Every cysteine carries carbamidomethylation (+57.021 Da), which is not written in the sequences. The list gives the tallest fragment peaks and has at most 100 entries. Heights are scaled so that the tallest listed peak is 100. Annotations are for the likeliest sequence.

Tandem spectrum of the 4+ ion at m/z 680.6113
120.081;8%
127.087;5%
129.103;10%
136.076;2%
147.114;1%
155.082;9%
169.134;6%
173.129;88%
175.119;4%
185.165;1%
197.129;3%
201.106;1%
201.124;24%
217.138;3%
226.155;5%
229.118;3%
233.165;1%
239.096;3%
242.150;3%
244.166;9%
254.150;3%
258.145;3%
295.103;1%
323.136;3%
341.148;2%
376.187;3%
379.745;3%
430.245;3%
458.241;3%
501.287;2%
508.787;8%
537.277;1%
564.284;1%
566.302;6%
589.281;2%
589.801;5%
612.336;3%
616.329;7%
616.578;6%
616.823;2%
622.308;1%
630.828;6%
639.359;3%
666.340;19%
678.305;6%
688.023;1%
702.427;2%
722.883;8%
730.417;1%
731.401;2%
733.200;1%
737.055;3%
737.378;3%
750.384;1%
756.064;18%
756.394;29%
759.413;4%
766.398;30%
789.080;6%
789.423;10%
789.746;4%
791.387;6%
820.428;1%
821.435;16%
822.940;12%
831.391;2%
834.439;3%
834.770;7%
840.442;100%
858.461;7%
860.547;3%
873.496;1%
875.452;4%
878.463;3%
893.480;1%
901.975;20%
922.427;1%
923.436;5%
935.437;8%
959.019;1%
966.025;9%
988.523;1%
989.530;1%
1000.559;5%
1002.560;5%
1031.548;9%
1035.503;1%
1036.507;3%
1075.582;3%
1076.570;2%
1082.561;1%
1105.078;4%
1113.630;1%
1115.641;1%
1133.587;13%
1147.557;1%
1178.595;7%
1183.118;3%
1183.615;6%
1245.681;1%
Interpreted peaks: y1+ +R (175.119); y5++ (379.745); y7++ +EE (508.787); y8++ +D (566.302); y9++ +E (630.828); y10++ +A (666.340); y11++ +L (722.883); y12++ +S (766.398); y13++ +I (822.940); y14++ +A (858.461); y15++ +S (901.975); y16++ +K (966.025); y17++ +M (1031.548); y18++ +F (1105.078); y18+++ (737.055); y19++ +G (1133.587); y19+++ (756.064); y20++ +V (1183.118); y20+++ (789.080); y21+++ +P (821.435); y21++++ (616.329); y22+++ +G (840.442); b2+ +SL (201.124); b3+ +G (258.145); y9-NH3++ (622.308); a2+ (173.129); GP-CO internal (127.087); GP internal (155.082); PV-CO internal (169.134); PV internal (197.129); GPV internal (254.150); immonium F (120.081); y21++++ iso1 (616.578); y21++++ iso2 (616.823); y19+++ iso1 (756.394); y20++ iso1 (1183.615)
ID: SLGPVGFMKSAISLAEDEEWKRIR
Estimated confidence: firm, 99%
Mods: none; Formula: C121H195N33O36S; Calculated mass: 2718.4163 Da; Precursor error: -0.1 ppm; Explained intensity: 72%; Source protein: Cytochrome P450 3A5 (CYP3A5, P20815); Protein positions: 107-130; Neutral mass: 2718.416 Da; Residues the ladder does not order: S1-L2, W20-I23

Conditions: Taxonomy: Homo sapiens. Protease used: trypsin. Fragmentation was done with HCD.